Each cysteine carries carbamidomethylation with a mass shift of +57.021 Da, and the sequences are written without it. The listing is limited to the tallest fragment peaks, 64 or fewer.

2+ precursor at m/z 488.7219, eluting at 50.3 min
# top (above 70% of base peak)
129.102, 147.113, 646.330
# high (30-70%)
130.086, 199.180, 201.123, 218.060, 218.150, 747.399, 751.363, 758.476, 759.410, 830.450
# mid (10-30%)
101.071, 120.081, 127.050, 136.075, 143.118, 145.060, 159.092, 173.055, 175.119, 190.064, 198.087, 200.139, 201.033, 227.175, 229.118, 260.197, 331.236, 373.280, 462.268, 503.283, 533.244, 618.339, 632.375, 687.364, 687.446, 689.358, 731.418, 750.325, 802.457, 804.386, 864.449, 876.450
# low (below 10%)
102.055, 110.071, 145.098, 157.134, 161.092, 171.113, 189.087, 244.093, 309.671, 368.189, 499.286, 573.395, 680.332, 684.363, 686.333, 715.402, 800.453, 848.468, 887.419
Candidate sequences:
1. GDDWNEIK (99%)
Modified residues: none
Mass error: -0.5 ppm
Matched intensity: 26%
Precursor neutral mass: 975.429 Da
Order not shown by the fragments: G1-D2, N5-E6
Explained peaks:
102.055: imm. E
129.102: y1-H2O
130.086: y1-NH3
145.060: a2
147.113: y1
159.092: imm. W
173.055: b2
260.197: y2
503.283: y4
689.358: y5
804.386: y6

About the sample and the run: Digestion was done with trypsin. Measured on Orbitrap Exploris 480 (HCD).